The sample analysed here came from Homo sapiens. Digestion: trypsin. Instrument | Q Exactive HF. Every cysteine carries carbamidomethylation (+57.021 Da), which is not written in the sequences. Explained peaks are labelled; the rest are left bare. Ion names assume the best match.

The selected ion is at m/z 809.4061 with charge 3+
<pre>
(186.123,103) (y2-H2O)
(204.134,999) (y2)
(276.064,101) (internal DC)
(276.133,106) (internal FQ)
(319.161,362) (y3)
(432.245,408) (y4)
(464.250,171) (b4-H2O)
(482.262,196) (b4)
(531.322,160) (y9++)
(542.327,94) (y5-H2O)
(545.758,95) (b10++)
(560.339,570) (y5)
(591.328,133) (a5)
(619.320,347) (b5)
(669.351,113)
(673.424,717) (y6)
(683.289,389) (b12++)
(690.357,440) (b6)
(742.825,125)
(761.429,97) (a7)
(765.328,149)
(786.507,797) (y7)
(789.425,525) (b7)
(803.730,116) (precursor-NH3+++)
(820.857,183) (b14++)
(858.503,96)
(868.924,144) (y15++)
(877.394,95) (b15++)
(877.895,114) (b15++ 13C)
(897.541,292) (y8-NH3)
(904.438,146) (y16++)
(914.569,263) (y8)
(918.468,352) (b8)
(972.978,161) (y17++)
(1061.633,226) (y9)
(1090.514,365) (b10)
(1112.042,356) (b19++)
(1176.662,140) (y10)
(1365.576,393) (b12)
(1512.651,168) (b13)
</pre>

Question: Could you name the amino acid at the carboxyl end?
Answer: Lysine (K)

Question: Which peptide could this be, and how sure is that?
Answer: (pyro)-QLKEHAVEGDCDFQLLKLDGK (prob. 99%)

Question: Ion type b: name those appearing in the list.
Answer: b4, b5, b6, b7, b8, b10, b12, b13, b14, b15 and b19.

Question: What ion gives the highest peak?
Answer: m/z: 204.134 | Ion: y2 | Description: the last 2 residues (GK), charge 1+

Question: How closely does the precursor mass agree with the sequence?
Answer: Computed m/z 809.4055, giving +0.7 ppm error.